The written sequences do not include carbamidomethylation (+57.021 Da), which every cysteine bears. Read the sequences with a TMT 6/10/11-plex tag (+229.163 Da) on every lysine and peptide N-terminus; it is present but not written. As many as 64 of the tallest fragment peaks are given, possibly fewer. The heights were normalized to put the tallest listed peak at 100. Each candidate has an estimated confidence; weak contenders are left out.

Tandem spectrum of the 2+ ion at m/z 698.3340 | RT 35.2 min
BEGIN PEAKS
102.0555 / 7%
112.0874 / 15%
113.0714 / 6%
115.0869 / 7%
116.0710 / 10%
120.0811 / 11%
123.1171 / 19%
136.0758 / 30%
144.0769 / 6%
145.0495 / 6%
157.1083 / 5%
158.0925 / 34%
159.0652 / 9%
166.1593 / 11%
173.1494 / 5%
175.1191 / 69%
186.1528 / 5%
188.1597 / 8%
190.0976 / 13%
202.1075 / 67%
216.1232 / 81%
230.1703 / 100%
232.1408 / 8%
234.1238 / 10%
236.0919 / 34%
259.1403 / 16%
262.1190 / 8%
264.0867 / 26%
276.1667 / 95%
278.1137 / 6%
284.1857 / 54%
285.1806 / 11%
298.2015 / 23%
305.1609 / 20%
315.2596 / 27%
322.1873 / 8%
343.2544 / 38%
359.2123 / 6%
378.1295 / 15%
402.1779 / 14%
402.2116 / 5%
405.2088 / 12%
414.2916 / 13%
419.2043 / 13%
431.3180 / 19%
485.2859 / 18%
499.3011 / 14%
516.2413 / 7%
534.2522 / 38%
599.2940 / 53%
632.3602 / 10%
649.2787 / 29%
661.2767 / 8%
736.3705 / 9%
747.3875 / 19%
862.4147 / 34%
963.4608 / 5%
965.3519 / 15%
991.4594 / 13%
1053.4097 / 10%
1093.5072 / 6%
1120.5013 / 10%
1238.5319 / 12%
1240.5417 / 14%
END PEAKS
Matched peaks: 230.17 is tag ion, 276.17 is y2, 175.12 is y1, 534.25 is y4, 343.25 is b1, 862.41 is b5, 158.09 is y1-NH3, 649.28 is y5, 315.26 is a1, 747.39 is b4, 259.14 is y2-NH3, 112.09 is immonium R-NH3, 965.35 is y7-NH3, 414.29 is b2, 991.46 is b6, 405.21 is y3, 1120.50 is b7, 1053.41 is y8, 632.36 is b3, 102.06 is immonium E, 516.24 is y4-H2O, 963.46 is a6, 157.11 is y1-H2O
Leading candidate: IAW(diox)DDEETR 90%
Mods: dioxidation on W3 | Chemical formula: C56[13C]4H91N14[15N]O23 | Theoretical neutral mass: 1394.6517 Da | Bonds covered: 8 of 8 | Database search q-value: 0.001 | Organism: Mus musculus | Order taken from the database: none

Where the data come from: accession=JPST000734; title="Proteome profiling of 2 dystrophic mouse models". Taxonomy: Mus musculus. The sample: strain: C57BL/6 background; material: tibialis anterior muscle; health: mixed: healthy and Duchenne muscular dystrophy models; multiplexed genotypes: wild type, mdx, mdx52 (3 mice each); fraction: IEF fraction 11. The enzyme used for digestion was trypsin. Acquired on Q Exactive with HCD.